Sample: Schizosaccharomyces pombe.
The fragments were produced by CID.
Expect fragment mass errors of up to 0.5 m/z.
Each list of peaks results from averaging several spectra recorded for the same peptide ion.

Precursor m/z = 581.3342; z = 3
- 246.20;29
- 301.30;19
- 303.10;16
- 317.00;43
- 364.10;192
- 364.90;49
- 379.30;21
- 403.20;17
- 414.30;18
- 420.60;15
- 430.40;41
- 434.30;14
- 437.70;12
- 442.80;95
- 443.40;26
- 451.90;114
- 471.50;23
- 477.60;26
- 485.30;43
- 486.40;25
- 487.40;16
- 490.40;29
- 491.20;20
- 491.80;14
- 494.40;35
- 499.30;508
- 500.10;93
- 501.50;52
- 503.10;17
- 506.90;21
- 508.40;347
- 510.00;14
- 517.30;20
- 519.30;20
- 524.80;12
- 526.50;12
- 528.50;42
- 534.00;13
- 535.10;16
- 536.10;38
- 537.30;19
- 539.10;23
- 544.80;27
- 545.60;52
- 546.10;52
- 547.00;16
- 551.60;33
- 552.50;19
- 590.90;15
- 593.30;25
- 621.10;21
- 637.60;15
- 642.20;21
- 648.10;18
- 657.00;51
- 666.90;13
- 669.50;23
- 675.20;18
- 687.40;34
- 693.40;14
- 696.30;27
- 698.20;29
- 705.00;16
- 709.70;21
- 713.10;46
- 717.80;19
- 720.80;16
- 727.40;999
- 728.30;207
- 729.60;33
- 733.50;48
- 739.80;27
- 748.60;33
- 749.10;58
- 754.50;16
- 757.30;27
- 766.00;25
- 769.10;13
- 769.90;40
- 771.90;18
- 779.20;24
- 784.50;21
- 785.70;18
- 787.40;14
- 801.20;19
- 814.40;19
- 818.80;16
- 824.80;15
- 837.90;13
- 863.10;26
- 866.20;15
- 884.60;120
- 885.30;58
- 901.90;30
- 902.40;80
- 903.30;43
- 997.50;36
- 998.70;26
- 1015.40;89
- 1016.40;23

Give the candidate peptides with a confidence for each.
VM[Oxidation]ITLLNTLPEALAAR
How sure: firm

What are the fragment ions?
y2+ (246.20), y3+ (317.00), y7++ (364.10), b8-H2O++ (442.80), b8++ (451.90), b9-H2O++ (499.30), b9++ (508.40), b6+ (687.40), y7+ (727.40), y7+ iso1 (728.30), b8+ (902.40), b8+ iso1 (903.30), b9+ (1015.40), b9+ iso1 (1016.40)